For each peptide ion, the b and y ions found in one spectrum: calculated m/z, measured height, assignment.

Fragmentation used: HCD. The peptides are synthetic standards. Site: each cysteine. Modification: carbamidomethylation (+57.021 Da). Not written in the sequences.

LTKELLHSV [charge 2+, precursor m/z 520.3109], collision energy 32
(118.086 23) = y1
(205.118 100) = y2
(215.139 61) = b2
(342.177 93) = y3
(343.234 5) = b3
(413.245 93) = y7^2
(418.255 34) = b7^2
(455.261 49) = y4
(461.771 29) = b8^2
(463.769 66) = y8^2
(472.277 29) = b4
(568.345 34) = y5
(585.361 25) = b5
(697.388 82) = y6
(825.483 90) = y7
(835.504 18) = b7
(926.531 41) = y8

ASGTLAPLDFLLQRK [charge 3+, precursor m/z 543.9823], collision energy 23
(159.076 27) = b2
(216.098 1) = b3
(317.146 9) = b4
(402.758 2) = y6^2
(430.230 5) = b5
(431.272 1) = y3
(501.267 2) = b6
(565.340 35) = y9^2
(600.859 54) = y10^2
(657.401 56) = y11^2
(707.924 19) = y12^2
(736.435 100) = y13^2
(779.951 22) = y14^2
(804.509 2) = y6
(1129.673 3) = y9

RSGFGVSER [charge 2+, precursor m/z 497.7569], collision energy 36
(175.119 100) = y1
(244.140 1) = b2
(301.162 1) = b3
(304.162 3) = y2
(346.180 2) = b7^2
(391.194 5) = y3
(448.230 6) = b4
(490.262 5) = y4
(505.252 22) = b5
(547.283 13) = y5
(604.320 25) = b6
(691.352 16) = b7
(694.352 6) = y6
(751.373 24) = y7
(820.395 35) = b8
(838.405 51) = y8

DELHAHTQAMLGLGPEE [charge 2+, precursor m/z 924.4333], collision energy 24
(374.156 73) = y3
(431.177 100) = y4
(544.261 18) = y5
(601.283 45) = y6
(652.806 27) = b12^2
(714.367 27) = y7
(737.859 18) = b14^2
(850.907 36) = b16^2
(916.444 18) = y9
(1003.459 18) = b9
(1134.500 27) = b10
(1247.584 36) = b11
(1304.605 18) = b12
(1417.689 36) = b13
(1474.711 18) = b14

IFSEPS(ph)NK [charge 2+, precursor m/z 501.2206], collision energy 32
(147.113 23) = y1
(261.160 100) = b2
(348.192 12) = b3
(525.207 28) = y4
(654.249 4) = y5
(741.286 62) = b6
(888.350 35) = y7

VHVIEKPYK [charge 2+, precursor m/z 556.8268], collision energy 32
(147.113 7) = y1
(237.135 100) = b2
(310.176 4) = y2
(336.203 32) = b3
(407.229 30) = y3
(449.287 3) = b4
(483.774 2) = b8^2
(507.293 52) = y8^2
(535.324 12) = y4
(578.330 4) = b5
(664.366 7) = y5
(706.425 1) = b6
(777.451 29) = y6
(876.519 53) = y7
(966.541 1) = b8

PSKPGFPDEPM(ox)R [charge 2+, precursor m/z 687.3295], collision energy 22
(185.092 9) = b2
(313.187 65) = b3
(410.240 3) = b4
(419.207 10) = y3
(531.240 8) = y9^2
(548.250 23) = y4
(595.287 30) = y10^2
(614.330 15) = b6
(638.803 8) = y11^2
(760.329 26) = y6
(826.409 16) = b8
(907.398 5) = y7
(955.452 6) = b9
(964.419 5) = y8
(1061.472 100) = y9

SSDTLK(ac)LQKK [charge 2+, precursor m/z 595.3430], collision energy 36
(147.113 31) = y1
(175.071 36) = b2
(275.208 43) = y2
(290.098 21) = b3
(343.732 4) = y5^2
(391.146 28) = b4
(400.274 12) = y6^2
(403.266 26) = y3
(450.797 28) = y7^2
(504.230 9) = b5
(508.311 23) = y8^2
(516.350 52) = y4
(551.827 23) = y9^2
(674.336 5) = b6
(686.456 100) = y5
(799.540 53) = y6
(900.588 42) = y7
(1015.615 34) = y8

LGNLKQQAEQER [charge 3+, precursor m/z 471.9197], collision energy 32
(171.113 39) = b2
(175.119 48) = y1
(285.156 28) = b3
(432.220 29) = y3
(508.760 47) = y8^2
(561.263 56) = y4
(565.302 22) = y9^2
(622.323 20) = y10^2
(632.300 60) = y5
(650.834 100) = y11^2
(760.358 54) = y6
(888.417 80) = y7
(1016.512 19) = y8

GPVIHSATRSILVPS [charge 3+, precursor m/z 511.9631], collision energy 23
(106.050 2) = y1
(203.103 69) = y2
(302.171 1) = y3
(503.775 2) = b10^2
(504.293 2) = b5
(560.317 8) = b11^2
(616.859 57) = b12^2
(666.393 100) = b13^2